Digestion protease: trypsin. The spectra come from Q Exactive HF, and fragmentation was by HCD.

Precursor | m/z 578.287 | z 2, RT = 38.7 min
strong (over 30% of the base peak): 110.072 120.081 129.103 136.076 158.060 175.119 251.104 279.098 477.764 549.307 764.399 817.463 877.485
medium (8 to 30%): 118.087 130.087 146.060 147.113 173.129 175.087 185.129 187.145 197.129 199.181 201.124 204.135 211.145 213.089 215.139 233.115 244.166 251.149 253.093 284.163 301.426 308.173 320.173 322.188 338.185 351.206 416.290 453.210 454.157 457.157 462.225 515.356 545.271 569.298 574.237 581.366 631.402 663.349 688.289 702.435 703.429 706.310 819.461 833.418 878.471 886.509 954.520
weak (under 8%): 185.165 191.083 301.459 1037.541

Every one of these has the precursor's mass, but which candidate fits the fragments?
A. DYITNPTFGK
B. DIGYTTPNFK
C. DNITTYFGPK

A. Matching b and y ions: 8 for A, 1 for B and 2 for C.

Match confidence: 99%
Labelled peaks:
m/z 147.113: y1+ +K
m/z 204.135: y2+ +G
m/z 351.206: y3+ +F
m/z 549.307: y5+ +PT
m/z 663.349: y6+ +N
m/z 764.399: y7+ +T
m/z 877.485: y8+ +I
m/z 279.098: b2+ +DY
m/z 129.103: y1-H2O+
m/z 130.087: y1-NH3+
m/z 251.104: a2+
m/z 120.081: Imm-F
m/z 136.076: Imm-Y